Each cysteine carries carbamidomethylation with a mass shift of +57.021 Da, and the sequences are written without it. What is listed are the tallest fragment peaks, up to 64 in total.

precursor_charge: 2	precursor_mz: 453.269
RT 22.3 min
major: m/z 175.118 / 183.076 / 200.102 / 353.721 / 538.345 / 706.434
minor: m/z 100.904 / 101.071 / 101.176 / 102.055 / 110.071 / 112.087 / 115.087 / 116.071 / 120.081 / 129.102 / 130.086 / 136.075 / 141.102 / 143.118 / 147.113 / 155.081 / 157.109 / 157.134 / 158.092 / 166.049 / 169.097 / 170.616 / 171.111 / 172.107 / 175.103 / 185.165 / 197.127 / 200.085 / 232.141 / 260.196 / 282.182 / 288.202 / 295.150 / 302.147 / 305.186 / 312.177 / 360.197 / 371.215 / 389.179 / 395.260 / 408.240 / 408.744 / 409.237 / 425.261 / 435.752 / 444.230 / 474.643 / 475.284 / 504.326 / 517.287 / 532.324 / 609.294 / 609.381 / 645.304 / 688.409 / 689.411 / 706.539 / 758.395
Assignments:
175.118 → y_1 +R
312.177 → y_2 +H
425.261 → y_3 +I
538.345 → y_4 +I
609.381 → y_5 +A
706.434 → y_6 +P
353.721 → y_6++
200.102 → b_2 +AQ
157.109 → y_1-H2O
158.092 → y_1-NH3
295.150 → y_2-NH3
689.411 → y_6-NH3
409.237 → y_7-NH3++
183.076 → b_2-NH3
172.107 → a_2
141.102 → int PA-CO
169.097 → int PA
282.182 → int PAI
532.324 → int PAIIH
101.071 → imm Q
110.071 → imm H
112.087 → imm R-NH3
Best hit: AQPAIIHR, very strong, 99%
Formula: C40H68N14O10
Calculated monoisotopic mass: 904.5243 Da
Matched intensity: 80%
Bonds covered: 6 of 7
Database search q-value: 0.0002
Protein: Protein kinase domain-containing protein (Mp_7g17560, A0AAF6C0T5)
Taxon: Marchantia polymorpha
Observed mass: 904.523 Da
Order not fixed by the main ion series: A1-Q2

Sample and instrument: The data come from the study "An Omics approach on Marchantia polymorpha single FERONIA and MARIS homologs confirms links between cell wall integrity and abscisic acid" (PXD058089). The sample was prepared from Marchantia polymorpha. Sample details: run type: fraction series; material: thallus with rhizoids; pooled conditions: Tak-1, Tak-2, Mpfer-1, Mpmri-1; extract: strong cation exchange fractionation; fraction: SCX fraction 8. Digest: trypsin. How were the spectra acquired? On Q Exactive Plus, using HCD.